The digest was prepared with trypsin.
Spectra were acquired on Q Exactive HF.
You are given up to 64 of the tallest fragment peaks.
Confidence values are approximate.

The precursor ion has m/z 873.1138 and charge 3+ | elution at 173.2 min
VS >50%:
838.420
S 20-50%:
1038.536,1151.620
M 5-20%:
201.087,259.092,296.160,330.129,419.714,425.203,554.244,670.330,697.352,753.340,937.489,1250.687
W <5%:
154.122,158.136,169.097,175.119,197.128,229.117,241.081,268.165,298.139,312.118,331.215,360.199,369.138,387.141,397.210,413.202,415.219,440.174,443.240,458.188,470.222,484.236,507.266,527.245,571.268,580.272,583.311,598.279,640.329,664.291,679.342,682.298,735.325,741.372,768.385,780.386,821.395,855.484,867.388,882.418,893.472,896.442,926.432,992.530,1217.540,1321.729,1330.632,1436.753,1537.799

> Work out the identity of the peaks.
int(PA) 169.10 | y1 175.12 | int(PV) 197.13 | int(AE) 201.09 | int(EE-H2O) 241.08 | int(EE) 259.09 | int(VPA) 268.17 | b3-NH3 296.16 | int(AEE-H2O) 312.12 | int(AEE) 330.13 | y3 360.20 | int(PVTD) 413.20 | y7^2+ 419.71 | b4-NH3 425.20 | int(AEEQ) 458.19 | y4 507.27 | b5-NH3 554.24 | b5 571.27 | int(PVTDAV) 583.31 | y5 670.33 | b6-NH3 682.30 | y6 741.37 | b7-NH3 753.34 | y7-NH3 821.40 | y7 838.42 | b9-NH3 867.39 | y8 937.49 | y9 1038.54 | y10 1151.62 | y11 1250.69 | y12 1321.73 | y13 1436.75 | y14 1537.80

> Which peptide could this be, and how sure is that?
QIAEEQAGGPVTDAVITVPAYFGQR (confident, 99%)

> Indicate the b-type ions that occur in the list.
b5.

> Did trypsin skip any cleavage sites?
No.

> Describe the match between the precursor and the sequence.
Theoretical m/z 873.1134; mass error +0.5 ppm.